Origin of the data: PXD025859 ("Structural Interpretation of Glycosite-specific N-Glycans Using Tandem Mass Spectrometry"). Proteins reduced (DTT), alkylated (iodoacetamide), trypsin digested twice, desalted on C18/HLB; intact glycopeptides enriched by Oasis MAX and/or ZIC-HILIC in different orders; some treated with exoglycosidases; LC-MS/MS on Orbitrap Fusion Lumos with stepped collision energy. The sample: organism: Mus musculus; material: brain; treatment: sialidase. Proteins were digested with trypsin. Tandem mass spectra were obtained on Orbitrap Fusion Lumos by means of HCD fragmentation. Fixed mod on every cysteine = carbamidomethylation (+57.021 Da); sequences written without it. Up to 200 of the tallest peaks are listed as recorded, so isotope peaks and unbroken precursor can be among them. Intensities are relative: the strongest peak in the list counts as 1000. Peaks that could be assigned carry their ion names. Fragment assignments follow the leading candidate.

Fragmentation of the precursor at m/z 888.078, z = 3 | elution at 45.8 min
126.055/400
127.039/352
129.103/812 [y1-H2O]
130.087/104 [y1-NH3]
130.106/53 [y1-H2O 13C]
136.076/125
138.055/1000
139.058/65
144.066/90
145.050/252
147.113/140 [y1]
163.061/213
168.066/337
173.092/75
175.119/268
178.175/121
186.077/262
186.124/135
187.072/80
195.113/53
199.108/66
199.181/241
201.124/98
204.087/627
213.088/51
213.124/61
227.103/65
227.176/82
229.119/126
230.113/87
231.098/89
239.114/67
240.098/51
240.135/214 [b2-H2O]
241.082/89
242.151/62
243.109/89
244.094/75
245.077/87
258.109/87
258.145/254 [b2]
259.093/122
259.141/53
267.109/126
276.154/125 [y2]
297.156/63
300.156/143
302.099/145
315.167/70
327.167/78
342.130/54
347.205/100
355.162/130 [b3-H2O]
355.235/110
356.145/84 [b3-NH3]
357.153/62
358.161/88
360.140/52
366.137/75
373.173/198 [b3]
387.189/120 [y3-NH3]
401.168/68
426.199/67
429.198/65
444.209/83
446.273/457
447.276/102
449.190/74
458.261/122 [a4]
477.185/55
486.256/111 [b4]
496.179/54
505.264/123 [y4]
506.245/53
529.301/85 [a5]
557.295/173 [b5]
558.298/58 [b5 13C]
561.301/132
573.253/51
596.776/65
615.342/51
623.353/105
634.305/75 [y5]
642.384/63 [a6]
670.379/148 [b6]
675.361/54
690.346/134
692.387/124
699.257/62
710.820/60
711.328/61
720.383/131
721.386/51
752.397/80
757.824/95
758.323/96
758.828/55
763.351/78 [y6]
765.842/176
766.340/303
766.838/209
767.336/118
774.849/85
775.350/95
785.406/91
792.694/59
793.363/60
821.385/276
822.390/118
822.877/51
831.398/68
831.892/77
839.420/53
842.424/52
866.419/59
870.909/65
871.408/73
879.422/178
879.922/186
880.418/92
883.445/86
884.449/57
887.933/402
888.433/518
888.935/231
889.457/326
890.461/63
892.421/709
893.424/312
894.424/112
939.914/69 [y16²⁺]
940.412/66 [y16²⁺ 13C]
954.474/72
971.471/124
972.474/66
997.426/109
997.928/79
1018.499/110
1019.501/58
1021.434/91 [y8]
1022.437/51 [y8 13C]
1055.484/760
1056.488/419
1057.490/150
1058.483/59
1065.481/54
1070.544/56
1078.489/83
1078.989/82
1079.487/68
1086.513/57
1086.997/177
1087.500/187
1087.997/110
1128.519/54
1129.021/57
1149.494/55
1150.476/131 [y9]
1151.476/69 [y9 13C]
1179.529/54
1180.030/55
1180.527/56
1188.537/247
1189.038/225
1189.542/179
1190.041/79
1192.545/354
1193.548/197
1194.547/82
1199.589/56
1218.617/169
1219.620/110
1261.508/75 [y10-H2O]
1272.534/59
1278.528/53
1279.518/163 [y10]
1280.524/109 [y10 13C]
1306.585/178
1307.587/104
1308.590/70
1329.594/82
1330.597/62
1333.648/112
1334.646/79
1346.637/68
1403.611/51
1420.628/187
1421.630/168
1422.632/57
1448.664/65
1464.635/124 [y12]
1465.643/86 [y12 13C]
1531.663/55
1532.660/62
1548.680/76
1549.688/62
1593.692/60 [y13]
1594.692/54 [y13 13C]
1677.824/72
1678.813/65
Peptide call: KEDIAINGEVEGKEEEEQ[Deamidated]ETQEK
Assignment confidence: 99%
PTMs: deamidation on Q18; Formula: C109H176N28O49; Calculated mass: 2661.2141 Da; Share of listed intensity explained: 17%; Bond coverage: 16 of 22; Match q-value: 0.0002; Species: Mus musculus; Order not shown by the fragments: K1-E2, G8-V10, G12-K13, T20-Q21